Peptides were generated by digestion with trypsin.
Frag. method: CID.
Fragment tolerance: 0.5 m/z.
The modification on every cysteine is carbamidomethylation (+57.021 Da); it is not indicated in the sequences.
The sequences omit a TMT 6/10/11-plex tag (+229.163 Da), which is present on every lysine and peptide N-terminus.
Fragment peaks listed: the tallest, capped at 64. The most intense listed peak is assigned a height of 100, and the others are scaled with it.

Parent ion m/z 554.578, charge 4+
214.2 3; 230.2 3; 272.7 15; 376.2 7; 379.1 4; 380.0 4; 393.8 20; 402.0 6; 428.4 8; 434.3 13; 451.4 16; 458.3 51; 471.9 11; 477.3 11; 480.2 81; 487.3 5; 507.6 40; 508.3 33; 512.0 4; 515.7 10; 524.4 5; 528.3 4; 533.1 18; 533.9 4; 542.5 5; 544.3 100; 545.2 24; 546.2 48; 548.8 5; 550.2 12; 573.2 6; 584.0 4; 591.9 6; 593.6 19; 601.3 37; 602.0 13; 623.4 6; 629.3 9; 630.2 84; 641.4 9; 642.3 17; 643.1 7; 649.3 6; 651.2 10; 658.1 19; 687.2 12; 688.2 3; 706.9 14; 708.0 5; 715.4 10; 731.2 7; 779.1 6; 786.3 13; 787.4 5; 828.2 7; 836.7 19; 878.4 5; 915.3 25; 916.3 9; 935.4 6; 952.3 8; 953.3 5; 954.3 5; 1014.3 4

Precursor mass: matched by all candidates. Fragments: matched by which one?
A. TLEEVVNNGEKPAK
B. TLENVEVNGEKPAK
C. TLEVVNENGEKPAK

Result: B, TLENVEVNGEKPAK.

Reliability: 99%
Interpreted peaks: 272.7 = y3^2, 376.2 = y1, 393.8 = b5^2, 434.3 = y8^3, 451.4 = y4^2, 458.3 = b6^2, 477.3 = y9^3, 507.6 = b7^2, 515.7 = y5^2, 544.3 = y3, 550.2 = prec-H2O^4, 573.2 = b3, 593.6 = b9^2, 601.3 = y7^2, 629.3 = y13^3, 651.2 = y8^2, 658.1 = b10^2, 687.2 = b4, 688.2 = b4 13C, 715.4 = y9^2, 786.3 = b5, 787.4 = b5 13C, 836.7 = b11^2, 915.3 = b6, 916.3 = b6 13C